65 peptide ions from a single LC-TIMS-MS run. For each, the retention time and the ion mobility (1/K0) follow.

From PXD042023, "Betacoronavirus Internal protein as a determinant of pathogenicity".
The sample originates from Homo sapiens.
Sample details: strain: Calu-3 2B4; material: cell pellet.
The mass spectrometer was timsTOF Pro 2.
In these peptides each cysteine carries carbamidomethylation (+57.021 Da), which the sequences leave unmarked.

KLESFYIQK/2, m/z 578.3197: 23.4 min, 1/K0 0.889
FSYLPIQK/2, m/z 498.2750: 34.6 min, 1/K0 0.843
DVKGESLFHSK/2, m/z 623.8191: 16.3 min, 1/K0 0.918
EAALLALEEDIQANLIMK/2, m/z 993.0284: 56.4 min, 1/K0 1.190
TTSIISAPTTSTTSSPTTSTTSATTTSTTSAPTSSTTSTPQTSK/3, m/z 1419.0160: 32.1 min, 1/K0 1.253
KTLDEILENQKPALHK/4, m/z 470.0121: 26.7 min, 1/K0 0.766
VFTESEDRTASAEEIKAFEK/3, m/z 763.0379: 30.0 min, 1/K0 1.028
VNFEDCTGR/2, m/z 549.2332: 18.3 min, 1/K0 0.845
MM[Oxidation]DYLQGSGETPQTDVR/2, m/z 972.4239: 30.3 min, 1/K0 1.137
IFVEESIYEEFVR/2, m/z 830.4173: 49.0 min, 1/K0 1.083
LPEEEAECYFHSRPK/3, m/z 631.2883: 25.8 min, 1/K0 0.871
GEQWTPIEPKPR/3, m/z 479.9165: 24.6 min, 1/K0 0.810
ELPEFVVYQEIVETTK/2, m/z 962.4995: 52.7 min, 1/K0 1.185
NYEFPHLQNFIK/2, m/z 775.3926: 41.0 min, 1/K0 1.060
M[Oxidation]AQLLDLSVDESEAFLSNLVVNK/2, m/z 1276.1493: 56.8 min, 1/K0 1.348
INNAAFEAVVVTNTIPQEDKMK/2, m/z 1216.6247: 40.7 min, 1/K0 1.322
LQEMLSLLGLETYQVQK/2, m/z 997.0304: 51.2 min, 1/K0 1.188
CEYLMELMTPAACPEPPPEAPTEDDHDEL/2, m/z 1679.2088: 50.4 min, 1/K0 1.503
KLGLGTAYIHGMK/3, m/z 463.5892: 25.3 min, 1/K0 0.800
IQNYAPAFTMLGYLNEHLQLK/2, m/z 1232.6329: 52.6 min, 1/K0 1.487
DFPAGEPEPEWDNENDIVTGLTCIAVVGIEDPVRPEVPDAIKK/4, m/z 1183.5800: 54.2 min, 1/K0 1.219
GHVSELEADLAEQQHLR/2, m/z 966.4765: 28.8 min, 1/K0 1.218
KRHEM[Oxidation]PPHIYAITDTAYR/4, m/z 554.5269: 20.4 min, 1/K0 0.819
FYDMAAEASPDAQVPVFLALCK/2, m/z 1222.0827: 51.6 min, 1/K0 1.343
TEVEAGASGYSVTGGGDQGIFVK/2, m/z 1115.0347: 37.7 min, 1/K0 1.225
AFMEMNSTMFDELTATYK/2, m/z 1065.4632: 50.6 min, 1/K0 1.208
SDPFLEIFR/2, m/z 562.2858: 48.2 min, 1/K0 0.881
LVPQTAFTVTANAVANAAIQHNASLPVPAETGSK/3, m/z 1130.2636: 48.7 min, 1/K0 1.288
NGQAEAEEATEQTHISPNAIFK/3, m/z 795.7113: 34.7 min, 1/K0 0.941
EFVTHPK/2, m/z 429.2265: 9.6 min, 1/K0 0.761
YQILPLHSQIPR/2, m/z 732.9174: 34.7 min, 1/K0 1.061
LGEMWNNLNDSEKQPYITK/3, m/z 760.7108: 36.7 min, 1/K0 0.987
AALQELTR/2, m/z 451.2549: 21.1 min, 1/K0 0.803
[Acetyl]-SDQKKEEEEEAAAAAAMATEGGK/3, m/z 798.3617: 32.6 min, 1/K0 1.069
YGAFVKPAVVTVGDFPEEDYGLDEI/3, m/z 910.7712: 51.6 min, 1/K0 1.011
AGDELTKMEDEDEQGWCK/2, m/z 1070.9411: 32.1 min, 1/K0 1.159
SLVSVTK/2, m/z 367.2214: 16.7 min, 1/K0 0.719
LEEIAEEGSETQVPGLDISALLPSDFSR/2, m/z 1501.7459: 53.9 min, 1/K0 1.414
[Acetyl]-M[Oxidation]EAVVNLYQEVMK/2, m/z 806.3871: 53.0 min, 1/K0 1.113
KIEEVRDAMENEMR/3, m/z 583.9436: 24.4 min, 1/K0 0.841
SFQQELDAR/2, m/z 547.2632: 22.8 min, 1/K0 0.854
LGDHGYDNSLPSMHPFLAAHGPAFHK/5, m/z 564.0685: 35.3 min, 1/K0 0.897
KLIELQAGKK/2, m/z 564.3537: 13.1 min, 1/K0 0.903
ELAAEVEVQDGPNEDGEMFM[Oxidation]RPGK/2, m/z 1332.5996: 36.3 min, 1/K0 1.395
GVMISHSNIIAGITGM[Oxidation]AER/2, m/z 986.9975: 38.2 min, 1/K0 1.209
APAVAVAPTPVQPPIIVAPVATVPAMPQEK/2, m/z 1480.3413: 50.4 min, 1/K0 1.441
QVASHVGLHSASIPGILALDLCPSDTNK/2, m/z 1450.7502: 43.7 min, 1/K0 1.502
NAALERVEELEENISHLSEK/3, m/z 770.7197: 44.5 min, 1/K0 1.026
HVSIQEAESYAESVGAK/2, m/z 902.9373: 35.1 min, 1/K0 1.146
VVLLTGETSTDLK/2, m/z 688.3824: 34.9 min, 1/K0 1.011
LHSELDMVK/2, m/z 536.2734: 21.4 min, 1/K0 0.865
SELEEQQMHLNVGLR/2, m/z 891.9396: 33.8 min, 1/K0 1.108
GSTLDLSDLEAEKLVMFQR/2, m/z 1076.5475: 47.6 min, 1/K0 1.256
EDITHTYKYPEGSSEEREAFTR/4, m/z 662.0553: 25.2 min, 1/K0 0.922
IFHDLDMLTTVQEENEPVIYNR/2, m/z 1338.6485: 45.0 min, 1/K0 1.375
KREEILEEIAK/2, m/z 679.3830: 22.5 min, 1/K0 0.961
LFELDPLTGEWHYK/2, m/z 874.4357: 46.3 min, 1/K0 1.120
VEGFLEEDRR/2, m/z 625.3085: 21.0 min, 1/K0 0.927
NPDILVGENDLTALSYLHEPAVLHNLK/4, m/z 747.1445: 48.4 min, 1/K0 0.987
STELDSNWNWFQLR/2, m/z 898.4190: 49.6 min, 1/K0 1.079
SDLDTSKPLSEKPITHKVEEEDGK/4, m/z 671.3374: 19.9 min, 1/K0 0.894
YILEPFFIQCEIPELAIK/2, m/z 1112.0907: 55.9 min, 1/K0 1.241
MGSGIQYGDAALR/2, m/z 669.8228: 29.0 min, 1/K0 0.967
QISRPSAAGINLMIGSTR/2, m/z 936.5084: 36.0 min, 1/K0 1.163
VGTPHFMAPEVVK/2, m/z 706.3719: 30.9 min, 1/K0 1.011